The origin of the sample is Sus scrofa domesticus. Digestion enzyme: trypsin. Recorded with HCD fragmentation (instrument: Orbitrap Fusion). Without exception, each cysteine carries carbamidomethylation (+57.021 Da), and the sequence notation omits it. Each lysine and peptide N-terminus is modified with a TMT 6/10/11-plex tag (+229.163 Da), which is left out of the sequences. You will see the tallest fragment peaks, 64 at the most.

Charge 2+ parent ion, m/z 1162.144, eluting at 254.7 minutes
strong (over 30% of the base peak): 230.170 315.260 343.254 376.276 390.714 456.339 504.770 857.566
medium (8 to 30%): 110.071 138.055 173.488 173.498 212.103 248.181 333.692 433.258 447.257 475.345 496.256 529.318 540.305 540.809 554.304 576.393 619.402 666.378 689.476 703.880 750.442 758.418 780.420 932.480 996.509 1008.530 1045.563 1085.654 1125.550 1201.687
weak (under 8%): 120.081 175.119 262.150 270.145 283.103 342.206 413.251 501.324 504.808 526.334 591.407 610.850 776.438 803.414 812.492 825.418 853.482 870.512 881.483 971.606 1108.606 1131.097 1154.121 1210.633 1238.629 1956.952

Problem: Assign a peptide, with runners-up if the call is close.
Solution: ILYMMDEINNPALTVK
Probability correct: 99%

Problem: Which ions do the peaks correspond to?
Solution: y1 = 376.276, y2 = 475.345, y3 = 576.393, y4 = 689.476, y6 = 857.566, y7 = 971.606, y8 = 1085.654, b1 = 343.254, b2 = 456.339, b3 = 619.402, b4 = 750.442, b5 = 881.483, b6 = 996.509, b7 = 1125.550, b8 = 1238.629, a1 = 315.260, a3 = 591.407, tag ion = 230.170